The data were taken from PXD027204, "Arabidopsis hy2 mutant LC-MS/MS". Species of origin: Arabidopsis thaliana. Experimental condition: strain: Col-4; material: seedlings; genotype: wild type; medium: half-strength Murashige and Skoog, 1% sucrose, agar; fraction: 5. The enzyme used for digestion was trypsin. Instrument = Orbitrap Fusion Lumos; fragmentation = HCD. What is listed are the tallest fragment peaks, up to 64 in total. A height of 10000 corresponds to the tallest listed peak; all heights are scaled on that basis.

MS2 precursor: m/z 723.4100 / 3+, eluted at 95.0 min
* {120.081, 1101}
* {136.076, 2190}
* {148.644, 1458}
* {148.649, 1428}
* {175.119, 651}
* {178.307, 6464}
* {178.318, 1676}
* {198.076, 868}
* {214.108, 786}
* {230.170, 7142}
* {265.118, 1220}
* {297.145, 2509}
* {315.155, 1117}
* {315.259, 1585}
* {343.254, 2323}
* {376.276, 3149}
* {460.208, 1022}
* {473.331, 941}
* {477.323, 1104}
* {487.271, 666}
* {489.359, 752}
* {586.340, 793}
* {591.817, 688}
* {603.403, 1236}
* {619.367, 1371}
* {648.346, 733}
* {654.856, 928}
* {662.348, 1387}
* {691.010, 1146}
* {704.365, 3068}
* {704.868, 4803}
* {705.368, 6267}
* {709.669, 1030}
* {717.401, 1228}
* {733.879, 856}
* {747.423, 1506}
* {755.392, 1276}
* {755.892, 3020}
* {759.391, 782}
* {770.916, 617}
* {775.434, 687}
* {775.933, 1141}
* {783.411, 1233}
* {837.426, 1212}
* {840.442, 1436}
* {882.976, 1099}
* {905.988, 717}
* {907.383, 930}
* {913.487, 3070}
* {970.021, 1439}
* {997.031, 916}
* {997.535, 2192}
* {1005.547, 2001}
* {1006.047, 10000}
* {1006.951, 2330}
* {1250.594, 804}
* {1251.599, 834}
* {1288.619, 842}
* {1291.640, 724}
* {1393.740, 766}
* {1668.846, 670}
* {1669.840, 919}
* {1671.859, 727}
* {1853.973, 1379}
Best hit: (+229.16)-LFEQIQANQLENLK(+229.16) + a sodium ion in place of a proton (+21.982 Da) (site open) (confidence 90%)
Observed mass: 2167.208 Da
Fragment annotation:
* {120.081, 1101} = imm. F
* {136.076, 2190} = unknown
* {148.644, 1458} = unknown
* {148.649, 1428} = unknown
* {175.119, 651} = unknown
* {178.307, 6464} = unknown
* {178.318, 1676} = unknown
* {198.076, 868} = unknown
* {214.108, 786} = unknown
* {230.170, 7142} = tag ion
* {265.118, 1220} = unknown
* {297.145, 2509} = unknown
* {315.155, 1117} = unknown
* {315.259, 1585} = a1
* {343.254, 2323} = b1
* {376.276, 3149} = y1
* {460.208, 1022} = unknown
* {473.331, 941} = unknown
* {477.323, 1104} = unknown
* {487.271, 666} = unknown
* {489.359, 752} = y2
* {586.340, 793} = unknown
* {591.817, 688} = unknown
* {603.403, 1236} = y3
* {619.367, 1371} = b3
* {648.346, 733} = unknown
* {654.856, 928} = y9++
* {662.348, 1387} = unknown
* {691.010, 1146} = unknown
* {704.365, 3068} = unknown
* {704.868, 4803} = unknown
* {705.368, 6267} = unknown
* {709.669, 1030} = unknown
* {717.401, 1228} = prec-H2O+++
* {733.879, 856} = unknown
* {747.423, 1506} = b4
* {755.392, 1276} = unknown
* {755.892, 3020} = unknown
* {759.391, 782} = unknown
* {770.916, 617} = unknown
* {775.434, 687} = y11++
* {775.933, 1141} = y11++ isotope
* {783.411, 1233} = unknown
* {837.426, 1212} = unknown
* {840.442, 1436} = unknown
* {882.976, 1099} = unknown
* {905.988, 717} = unknown
* {907.383, 930} = unknown
* {913.487, 3070} = y13++
* {970.021, 1439} = unknown
* {997.031, 916} = unknown
* {997.535, 2192} = unknown
* {1005.547, 2001} = unknown
* {1006.047, 10000} = unknown
* {1006.951, 2330} = unknown
* {1250.594, 804} = unknown
* {1251.599, 834} = unknown
* {1288.619, 842} = unknown
* {1291.640, 724} = unknown
* {1393.740, 766} = unknown
* {1668.846, 670} = unknown
* {1669.840, 919} = unknown
* {1671.859, 727} = unknown
* {1853.973, 1379} = unknown